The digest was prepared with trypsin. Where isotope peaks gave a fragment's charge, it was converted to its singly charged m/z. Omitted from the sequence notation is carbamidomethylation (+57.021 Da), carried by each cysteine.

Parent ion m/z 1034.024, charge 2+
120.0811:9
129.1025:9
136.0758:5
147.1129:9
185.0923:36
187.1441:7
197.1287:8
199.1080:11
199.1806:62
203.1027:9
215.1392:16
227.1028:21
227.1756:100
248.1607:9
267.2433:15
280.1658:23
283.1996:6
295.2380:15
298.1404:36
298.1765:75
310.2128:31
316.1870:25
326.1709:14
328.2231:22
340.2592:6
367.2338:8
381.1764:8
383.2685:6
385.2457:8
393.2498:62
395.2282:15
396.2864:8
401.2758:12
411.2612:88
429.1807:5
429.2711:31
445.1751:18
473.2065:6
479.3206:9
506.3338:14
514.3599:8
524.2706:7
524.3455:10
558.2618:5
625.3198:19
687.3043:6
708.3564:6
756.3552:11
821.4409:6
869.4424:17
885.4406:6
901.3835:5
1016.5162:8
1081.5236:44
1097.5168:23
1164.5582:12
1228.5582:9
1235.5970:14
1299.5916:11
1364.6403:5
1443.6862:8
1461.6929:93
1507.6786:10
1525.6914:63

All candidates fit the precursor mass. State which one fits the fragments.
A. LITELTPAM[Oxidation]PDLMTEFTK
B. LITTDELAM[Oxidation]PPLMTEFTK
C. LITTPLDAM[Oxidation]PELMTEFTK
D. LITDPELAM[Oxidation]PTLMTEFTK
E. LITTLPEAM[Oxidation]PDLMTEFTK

Candidate E. Matched b and y ions: 12 for A, 10 for B, 10 for C, 9 for D and 14 for E.

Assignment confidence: almost certain, 99%
Ion assignments: F immonium = 120.08 | y1-H2O = 129.10 | y1 = 147.11 | int. TT-H2O = 185.09 | int. IT-CO = 187.14 | int. IT-H2O = 197.13 | int. PE-CO = 199.11 | a2 = 199.18 | int. TT = 203.10 | int. IT = 215.14 | int. PE = 227.10 | b2 = 227.18 | y2 = 248.16 | int. PEA = 298.14 | int. ITT-H2O = 298.18 | b3-H2O = 310.21 | int. ITT = 316.19 | int. PDL = 326.17 | b3 = 328.22 | y3 = 395.23 | a4 = 401.28 | b4-H2O = 411.26 | b4 = 429.27 | int. PEAM[Oxidation] = 445.18 | int. M[Oxidation]PDL = 473.21 | y4 = 524.27 | b5-H2O = 524.35 | int. PDLMT = 558.26 | y5 = 625.32 | int. PDLMTE = 687.30 | y6 = 756.36 | y7 = 869.44 | y9 = 1081.52 | y10-CH4SO = 1164.56 | y10 = 1228.56 | y11-CH4SO = 1235.60 | y11 = 1299.59 | y12-CH4SO = 1364.64 | y13-CH4SO = 1461.69 | y13-H2O = 1507.68 | y13 = 1525.69